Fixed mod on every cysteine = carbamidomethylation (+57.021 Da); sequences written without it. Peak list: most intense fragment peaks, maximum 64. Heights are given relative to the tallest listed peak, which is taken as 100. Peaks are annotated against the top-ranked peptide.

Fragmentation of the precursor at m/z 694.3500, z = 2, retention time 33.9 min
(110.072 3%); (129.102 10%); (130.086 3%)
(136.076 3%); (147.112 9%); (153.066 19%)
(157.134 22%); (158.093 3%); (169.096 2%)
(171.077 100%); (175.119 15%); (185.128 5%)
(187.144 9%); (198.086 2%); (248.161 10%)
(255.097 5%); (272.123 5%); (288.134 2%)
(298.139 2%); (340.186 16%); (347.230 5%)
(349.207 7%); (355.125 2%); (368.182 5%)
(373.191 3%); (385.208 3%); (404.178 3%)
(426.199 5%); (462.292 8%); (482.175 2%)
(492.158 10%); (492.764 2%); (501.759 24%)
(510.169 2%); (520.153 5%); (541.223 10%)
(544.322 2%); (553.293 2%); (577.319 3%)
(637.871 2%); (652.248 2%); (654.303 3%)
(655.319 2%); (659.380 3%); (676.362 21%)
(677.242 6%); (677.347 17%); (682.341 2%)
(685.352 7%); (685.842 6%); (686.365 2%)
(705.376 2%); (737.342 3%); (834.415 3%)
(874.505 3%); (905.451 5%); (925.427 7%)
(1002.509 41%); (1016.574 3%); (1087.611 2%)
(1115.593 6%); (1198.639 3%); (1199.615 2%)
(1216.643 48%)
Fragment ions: 1216.643 (y11) | 1002.509 (y9) | 501.759 (y9 2+) | 129.102 (y1-H2O) | 541.223 (int. PAEQD) | 248.161 (y2) | 147.112 (y1) | 462.292 (y4) | 685.352 (precursor-H2O 2+) | 349.207 (y3) | 1115.593 (y10) | 685.842 (precursor-NH3 2+) | 368.182 (b3-H2O) | 255.097 (b2-H2O) | 426.199 (int. PAEQ) | 905.451 (y8) | 834.415 (y7) | 1198.639 (y11-H2O) | 130.086 (y1-NH3) | 577.319 (y5) | 1199.615 (y11-NH3) | 705.376 (y6) | 298.139 (int. PAE)
Ranking: {"[+42.0106]-ETLPAEQDLTTK": "confident"}
Modifications: acetylation on the N-terminus
Molecular formula: C59H98N14O24
Error: -1.7 ppm
Backbone bonds with an ion: 11 of 11
Protein match: Proteasome subunit alpha type-1 (PSMA1, P25786)
Measured neutral mass: 1386.685 Da
Order not shown by the fragments: none

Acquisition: This one is from Homo sapiens. The digestion used trypsin. Precursors were fragmented using HCD.